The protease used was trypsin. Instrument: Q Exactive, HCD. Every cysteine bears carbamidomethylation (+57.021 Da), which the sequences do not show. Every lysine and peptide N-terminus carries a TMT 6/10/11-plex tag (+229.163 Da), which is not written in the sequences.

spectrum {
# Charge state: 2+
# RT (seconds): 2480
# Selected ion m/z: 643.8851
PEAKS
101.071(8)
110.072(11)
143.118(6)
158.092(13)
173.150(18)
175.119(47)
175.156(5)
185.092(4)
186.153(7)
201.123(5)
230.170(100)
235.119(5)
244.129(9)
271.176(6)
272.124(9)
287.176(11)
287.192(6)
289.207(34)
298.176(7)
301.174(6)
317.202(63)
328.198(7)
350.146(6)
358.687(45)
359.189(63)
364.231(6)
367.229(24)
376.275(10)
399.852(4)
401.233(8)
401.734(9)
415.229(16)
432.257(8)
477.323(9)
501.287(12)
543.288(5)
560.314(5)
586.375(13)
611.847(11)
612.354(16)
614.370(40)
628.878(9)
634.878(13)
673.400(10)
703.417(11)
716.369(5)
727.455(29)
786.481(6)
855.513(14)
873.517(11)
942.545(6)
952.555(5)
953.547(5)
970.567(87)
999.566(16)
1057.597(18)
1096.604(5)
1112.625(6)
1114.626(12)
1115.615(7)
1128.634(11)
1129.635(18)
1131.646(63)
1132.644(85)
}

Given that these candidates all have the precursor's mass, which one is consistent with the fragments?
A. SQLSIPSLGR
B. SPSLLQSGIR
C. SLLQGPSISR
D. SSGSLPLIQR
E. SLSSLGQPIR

(B)

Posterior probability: 99%
Ions assigned: Q immonium = 101.071 | y1-NH3 = 158.092 | y1 = 175.119 | whole tag = 230.170 | y2-NH3 = 271.176 | a1 = 289.207 | internal PSL = 298.176 | b1 = 317.202 | y3-NH3 = 328.198 | y4-NH3 = 415.229 | y4 = 432.257 | b3 = 501.287 | y5-NH3 = 543.288 | y5 = 560.314 | a4 = 586.375 | b4 = 614.370 | prec-H2O^2 = 634.878 | y6 = 673.400 | b5 = 727.455 | y7 = 786.481 | b6 = 855.513 | y8 = 873.517 | b7 = 942.545 | y9-H2O = 952.555 | y9-NH3 = 953.547 | y9 = 970.567 | b8 = 999.566